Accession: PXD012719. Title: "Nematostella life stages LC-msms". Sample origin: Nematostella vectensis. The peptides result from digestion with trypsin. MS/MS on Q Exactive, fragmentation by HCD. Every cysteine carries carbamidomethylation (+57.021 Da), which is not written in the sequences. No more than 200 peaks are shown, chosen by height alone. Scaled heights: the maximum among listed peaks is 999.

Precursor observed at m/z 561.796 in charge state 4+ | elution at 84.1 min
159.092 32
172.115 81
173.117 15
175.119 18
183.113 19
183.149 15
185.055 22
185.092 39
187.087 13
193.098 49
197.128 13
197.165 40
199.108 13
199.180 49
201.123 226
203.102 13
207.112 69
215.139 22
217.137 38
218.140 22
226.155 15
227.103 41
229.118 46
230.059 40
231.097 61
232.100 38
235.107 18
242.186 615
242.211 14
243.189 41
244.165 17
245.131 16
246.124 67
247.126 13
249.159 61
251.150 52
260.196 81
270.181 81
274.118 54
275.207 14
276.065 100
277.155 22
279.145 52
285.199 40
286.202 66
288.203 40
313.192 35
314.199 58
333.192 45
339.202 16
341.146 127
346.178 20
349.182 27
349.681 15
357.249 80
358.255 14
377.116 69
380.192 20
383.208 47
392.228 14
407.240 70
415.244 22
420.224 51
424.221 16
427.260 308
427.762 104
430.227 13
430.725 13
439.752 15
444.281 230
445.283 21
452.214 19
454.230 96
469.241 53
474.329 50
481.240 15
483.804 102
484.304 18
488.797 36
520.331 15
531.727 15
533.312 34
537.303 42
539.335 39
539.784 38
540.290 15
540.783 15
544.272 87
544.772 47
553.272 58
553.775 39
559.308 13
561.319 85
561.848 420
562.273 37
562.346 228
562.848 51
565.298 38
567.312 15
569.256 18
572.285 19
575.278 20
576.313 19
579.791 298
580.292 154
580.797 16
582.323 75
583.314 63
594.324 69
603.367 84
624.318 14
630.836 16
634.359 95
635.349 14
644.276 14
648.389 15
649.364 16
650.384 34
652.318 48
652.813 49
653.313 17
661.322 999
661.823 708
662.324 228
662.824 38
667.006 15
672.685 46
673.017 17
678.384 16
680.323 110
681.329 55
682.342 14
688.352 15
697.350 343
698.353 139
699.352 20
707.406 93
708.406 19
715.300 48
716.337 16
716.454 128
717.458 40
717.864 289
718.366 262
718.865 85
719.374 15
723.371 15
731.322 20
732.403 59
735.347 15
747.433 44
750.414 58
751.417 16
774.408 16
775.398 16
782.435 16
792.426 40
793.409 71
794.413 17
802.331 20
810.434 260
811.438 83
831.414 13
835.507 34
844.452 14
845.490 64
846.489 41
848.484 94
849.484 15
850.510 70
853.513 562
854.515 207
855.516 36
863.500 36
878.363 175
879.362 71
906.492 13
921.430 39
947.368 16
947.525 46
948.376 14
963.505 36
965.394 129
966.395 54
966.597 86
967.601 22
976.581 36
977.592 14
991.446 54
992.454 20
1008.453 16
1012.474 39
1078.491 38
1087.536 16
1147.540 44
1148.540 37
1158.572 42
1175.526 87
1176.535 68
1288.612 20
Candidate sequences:
1. DLKPENLLYANEREDSPLK | 0.90
Formula: C98H158N26O34; Intensity explained: 49%; Bonds covered: 13 of 18; From protein: Calcium/calmodulin-dependent protein kinase type IV (NEMVEDRAFT_v1g184645, A7S1X1); Residues: 136-154; Precursor neutral mass: 2243.155 Da
Explained peaks: y11^2 (661.322); y11^2+i (661.823); y2-18 (242.186); b6 (697.350); y10^2 (579.791); y12^2 (717.864); y12^2+i (718.366); b7 (810.434); y4 (444.281); y11^2+2i (662.324); a2 (201.123); y10^2+i (580.292); b6+i (698.353); internal-PEN (341.146); b6-17 (680.323); internal-PENL (454.230); y9^2 (544.272); y12^2+2i (718.865); b7+i (811.438); y2 (260.196); y3 (357.249); b7-17 (793.409); internal-YA-28 (207.112); b5 (583.314); internal-LY-28 (249.159); b6-17+i (681.329); internal-KPEN (469.241); y11-17^2 (652.813); y11-18^2 (652.318); y9^2+i (544.772); y17^3 (672.685); b2 (229.118); y10 (1158.572); internal-PE (227.103); y2-18+i (243.189); b7-18 (792.426); internal-SP (185.092); b5-18 (565.298); y11^2+3i (662.824); b6^2 (349.182); internal-LY (277.155); y4+i (445.283); b6+2i (699.352); internal-YA (235.107); y17^3+i (673.017); b7-17+i (794.413); y11-17^2+i (653.313); y10^2+2i (580.797); y9 (1087.536); y13^2 (774.408); b3-18 (339.202); a7 (782.435); y6 (688.352); internal-KP (226.155); internal-PENLL (567.312); b6^2+i (349.681); y7 (844.452); y3+i (358.255); b8-17 (906.492); y5 (559.308); internal-PE-28 (199.108)